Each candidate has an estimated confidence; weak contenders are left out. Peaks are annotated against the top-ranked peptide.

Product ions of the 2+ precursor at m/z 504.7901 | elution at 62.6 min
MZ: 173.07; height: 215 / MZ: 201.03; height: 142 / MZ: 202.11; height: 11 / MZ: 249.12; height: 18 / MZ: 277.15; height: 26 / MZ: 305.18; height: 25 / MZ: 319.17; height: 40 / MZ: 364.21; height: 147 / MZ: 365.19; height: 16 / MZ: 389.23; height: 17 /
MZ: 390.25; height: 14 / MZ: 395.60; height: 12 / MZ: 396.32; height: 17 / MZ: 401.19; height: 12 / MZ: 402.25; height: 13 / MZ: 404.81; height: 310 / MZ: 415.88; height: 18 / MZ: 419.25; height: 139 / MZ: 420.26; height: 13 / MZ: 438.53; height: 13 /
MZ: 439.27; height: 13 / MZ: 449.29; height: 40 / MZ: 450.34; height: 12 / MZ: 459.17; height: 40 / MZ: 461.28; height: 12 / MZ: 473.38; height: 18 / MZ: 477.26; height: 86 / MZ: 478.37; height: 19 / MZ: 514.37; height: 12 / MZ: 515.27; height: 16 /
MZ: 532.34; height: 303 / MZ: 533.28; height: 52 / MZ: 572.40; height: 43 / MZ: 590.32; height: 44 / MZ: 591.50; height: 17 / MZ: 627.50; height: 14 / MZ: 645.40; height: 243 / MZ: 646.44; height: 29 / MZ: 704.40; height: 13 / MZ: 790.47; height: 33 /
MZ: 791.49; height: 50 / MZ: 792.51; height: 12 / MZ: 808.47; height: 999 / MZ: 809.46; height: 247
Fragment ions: y3 +TGK (305.18); y4 +N (419.25); y5 +L (532.34); y6 +L (645.40); y7 +Y (808.47); y7^2 (404.81); b2 +SI (201.03); b3 +Y (364.21); b4 +L (477.26); b5 +L (590.32); y7-18 (790.47); y7-17 (791.49); b4-18 (459.17); b5-18 (572.40); a2 (173.07); a4 (449.29); b3 13C (365.19); y4 13C (420.26); b4 13C (478.37); y5 13C (533.28); b5 13C (591.50); y6 13C (646.44); y7-17 13C (792.51); y7 13C (809.46)
ID: SIYLLNTGK
Confidence in the match: 99%
Modifications: none
Formula: C46H77N11O14
Backbone bonds with an ion: 5 of 8
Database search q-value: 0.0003
Species: Mesomycoplasma hyopneumoniae
Stretches of unproven order: S1-I2, T7-K9

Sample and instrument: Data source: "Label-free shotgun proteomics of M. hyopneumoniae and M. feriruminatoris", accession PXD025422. Organisms in this study: Mesomycoplasma hyopneumoniae 232 and Mycoplasma feriruminatoris. Conditions of this sample: strain: 232; material: cells; medium: Hayflick medium without glucose with 0.5% sodium pyruvate; time: 48 h growth. The protein sample was treated with trypsin for digestion. Data were collected with CID fragmentation on LTQ Orbitrap Velos. The fragment scans are low resolution (about ±0.5 m/z).